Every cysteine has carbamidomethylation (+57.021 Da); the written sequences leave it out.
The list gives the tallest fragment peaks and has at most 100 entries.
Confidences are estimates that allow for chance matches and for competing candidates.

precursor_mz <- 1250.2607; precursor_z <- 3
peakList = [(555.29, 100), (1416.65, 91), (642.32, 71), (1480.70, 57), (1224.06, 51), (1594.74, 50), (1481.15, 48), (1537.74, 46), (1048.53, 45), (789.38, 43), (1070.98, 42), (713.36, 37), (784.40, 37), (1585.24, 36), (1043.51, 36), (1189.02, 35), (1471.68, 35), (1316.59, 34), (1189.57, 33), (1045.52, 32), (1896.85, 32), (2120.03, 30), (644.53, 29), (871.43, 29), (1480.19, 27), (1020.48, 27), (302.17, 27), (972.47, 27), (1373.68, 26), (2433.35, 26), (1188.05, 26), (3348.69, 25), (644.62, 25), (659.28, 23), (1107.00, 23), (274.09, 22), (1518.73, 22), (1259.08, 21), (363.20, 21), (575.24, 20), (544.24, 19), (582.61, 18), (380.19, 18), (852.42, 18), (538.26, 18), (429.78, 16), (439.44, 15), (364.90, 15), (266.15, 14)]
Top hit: TLSMENIQSLN[Deamidated]AAYATSGPMYLSDHEGVASTTYPK
Reliability: 0.40
Alternative assignments: TLSMENIQSLNAAYATSGPMYLSDHEGVASTTYPK isolated at M+1 [0.15]; another sequence or form [0.45]
Measured neutral mass: 3747.760 Da
Annotation (top candidate):
- 302.17: b3
- 544.24: b5-H2O
- 659.28: b6-NH3
- 789.38: b7
- 1020.48: y19++
- 1070.98: y20++
- 1188.05: y22++
- 1189.57: y11
- 1259.08: y24++
- 1316.59: y25++
- 1416.65: y27++
- 1471.68: y28-H2O++
- 1480.70: y28++
- 1537.74: b14
- 1585.24: y30-H2O++

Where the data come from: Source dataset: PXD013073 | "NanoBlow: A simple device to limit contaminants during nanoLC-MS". Taxonomy: Mus musculus. Conditions of this sample: material: brain tryptic digest; dose: 100 ng peptide injected. The digestion used trypsin. Data were collected with HCD fragmentation on Q Exactive.